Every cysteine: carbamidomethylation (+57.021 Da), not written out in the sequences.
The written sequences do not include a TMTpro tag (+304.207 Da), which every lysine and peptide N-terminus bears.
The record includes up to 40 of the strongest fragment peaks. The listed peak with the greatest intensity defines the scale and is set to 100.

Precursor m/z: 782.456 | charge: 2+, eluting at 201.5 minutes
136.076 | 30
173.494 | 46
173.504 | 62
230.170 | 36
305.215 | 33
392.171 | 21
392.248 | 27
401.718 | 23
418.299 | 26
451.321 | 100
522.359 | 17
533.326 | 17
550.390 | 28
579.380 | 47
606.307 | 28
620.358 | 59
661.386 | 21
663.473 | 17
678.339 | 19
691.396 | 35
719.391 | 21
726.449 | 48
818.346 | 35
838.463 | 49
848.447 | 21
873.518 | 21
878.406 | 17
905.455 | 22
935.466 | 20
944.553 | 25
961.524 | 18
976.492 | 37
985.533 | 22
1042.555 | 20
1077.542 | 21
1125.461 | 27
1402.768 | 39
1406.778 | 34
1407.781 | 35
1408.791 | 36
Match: SIDAFFGAK
Chance of being right: 0.99
Alternatives: none close
Modifications: only the fixed ones
Molecular formula: C61[13C]14H116N12[15N]4O19
Monoisotopic mass: 1562.8954 Da
Matched intensity: 40%
Cleavages seen: 7 of 8
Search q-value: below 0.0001
Measured neutral mass: 1562.897 Da
Ion assignments: 305.215 -> cleaved tag, 392.248 -> b1, 451.321 -> y1, 522.359 -> y2, 579.380 -> y3, 620.358 -> b3, 691.396 -> b4, 726.449 -> y4, 838.463 -> b5, 873.518 -> y5, 944.553 -> y6, 985.533 -> b6, 1042.555 -> b7

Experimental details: Derived from Mus musculus. Digestion of the proteins employed trypsin. Mass spectrometer Orbitrap Fusion, fragmentation HCD.